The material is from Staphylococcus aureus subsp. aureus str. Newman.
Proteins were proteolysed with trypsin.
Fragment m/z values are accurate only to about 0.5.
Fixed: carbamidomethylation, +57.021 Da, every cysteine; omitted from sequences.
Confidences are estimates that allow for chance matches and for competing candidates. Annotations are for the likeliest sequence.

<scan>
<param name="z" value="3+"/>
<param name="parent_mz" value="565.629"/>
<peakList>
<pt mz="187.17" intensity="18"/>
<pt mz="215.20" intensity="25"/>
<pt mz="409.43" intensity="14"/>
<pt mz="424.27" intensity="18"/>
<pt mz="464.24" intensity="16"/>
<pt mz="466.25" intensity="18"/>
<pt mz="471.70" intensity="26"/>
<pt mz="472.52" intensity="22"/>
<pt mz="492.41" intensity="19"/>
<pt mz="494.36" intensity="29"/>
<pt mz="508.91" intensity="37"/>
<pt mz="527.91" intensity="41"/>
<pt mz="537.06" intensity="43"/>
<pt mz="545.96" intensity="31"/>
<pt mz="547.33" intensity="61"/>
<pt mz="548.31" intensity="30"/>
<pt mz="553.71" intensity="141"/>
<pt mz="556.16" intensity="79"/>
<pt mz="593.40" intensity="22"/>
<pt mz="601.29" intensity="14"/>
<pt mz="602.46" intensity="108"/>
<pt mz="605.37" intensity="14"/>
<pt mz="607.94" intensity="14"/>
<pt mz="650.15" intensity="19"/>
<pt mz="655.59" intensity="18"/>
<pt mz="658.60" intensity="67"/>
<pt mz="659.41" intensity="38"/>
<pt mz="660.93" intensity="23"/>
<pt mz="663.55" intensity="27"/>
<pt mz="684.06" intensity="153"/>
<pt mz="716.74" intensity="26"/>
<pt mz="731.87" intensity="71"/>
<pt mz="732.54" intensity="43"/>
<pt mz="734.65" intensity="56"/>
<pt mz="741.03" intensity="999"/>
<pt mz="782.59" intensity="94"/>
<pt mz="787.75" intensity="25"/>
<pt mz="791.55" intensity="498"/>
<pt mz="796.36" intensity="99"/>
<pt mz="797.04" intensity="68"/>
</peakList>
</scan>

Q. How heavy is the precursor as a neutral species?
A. Neutral mass = 3 × (m/z − 1.00728) = 1693.865 Da.

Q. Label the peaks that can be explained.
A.
* 545.96 = y9++
* 602.46 = y10++
* 684.06 = y11++
* 741.03 = y12++
* 791.55 = y13++
* 215.20 = b2+
* 782.59 = y13-H2O++

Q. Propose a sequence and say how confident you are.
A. ITNYIQDLASHFHK[Label:13C(6)15N(2)]
Match confidence: very high
Alternatives: none close

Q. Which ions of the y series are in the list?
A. y9, y10, y11, y12 and y13.

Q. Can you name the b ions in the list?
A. b2.